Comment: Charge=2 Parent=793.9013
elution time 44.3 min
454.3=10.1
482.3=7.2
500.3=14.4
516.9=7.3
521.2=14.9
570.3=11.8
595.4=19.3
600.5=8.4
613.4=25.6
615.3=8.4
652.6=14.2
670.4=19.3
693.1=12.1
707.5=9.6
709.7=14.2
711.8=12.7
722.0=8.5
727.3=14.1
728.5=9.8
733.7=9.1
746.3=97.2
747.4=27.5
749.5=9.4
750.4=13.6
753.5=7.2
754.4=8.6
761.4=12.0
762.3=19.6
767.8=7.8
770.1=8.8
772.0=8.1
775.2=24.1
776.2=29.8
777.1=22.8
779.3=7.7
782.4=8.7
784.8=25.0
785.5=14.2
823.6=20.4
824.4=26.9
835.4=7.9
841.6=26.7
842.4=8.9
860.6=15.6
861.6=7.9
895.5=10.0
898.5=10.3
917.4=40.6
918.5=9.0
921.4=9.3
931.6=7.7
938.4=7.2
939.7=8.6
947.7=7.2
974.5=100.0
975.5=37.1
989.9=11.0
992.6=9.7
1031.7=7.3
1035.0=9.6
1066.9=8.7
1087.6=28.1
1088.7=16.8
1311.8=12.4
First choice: GTDILLGGNPQNMTR
Certainty: 99%
Modifications: none
Formula: C65H111N21O23S
Calculated monoisotopic mass: 1585.7882 Da
Intensity explained: 53%
Backbone bonds with an ion: 7 of 14
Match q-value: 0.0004
Measured neutral mass: 1585.788 Da
Order not fixed by the main ion series: G1-L5, N12-R15
Peak labels: b5-18 482.3 | b5 500.3 | y4 521.2 | b6-18 595.4 | b6 613.4 | b7 670.4 | b8 727.3 | y6 746.3 | y6 M+1 747.4 | p-18(2+) 784.8 | b9-17 824.4 | b9 841.6 | y8 917.4 | y8 M+1 918.5 | b10-17 921.4 | b10 938.4 | y9 974.5 | y9 M+1 975.5 | y10 1087.6 | y10 M+1 1088.7

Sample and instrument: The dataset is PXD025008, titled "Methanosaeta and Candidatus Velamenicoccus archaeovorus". Experimental condition: run type: fraction series; organism: Methanosaeta and Candidatus Velamenicoccus archaeovorus (enrichment culture); material: cells; medium: methanogenic medium with limonene as carbon source; fraction: gel slice 01. The sample was digested using trypsin. Instrument: LTQ Orbitrap Velos (fragmentation by CID). MS2 resolution: low (0.5 m/z tolerance).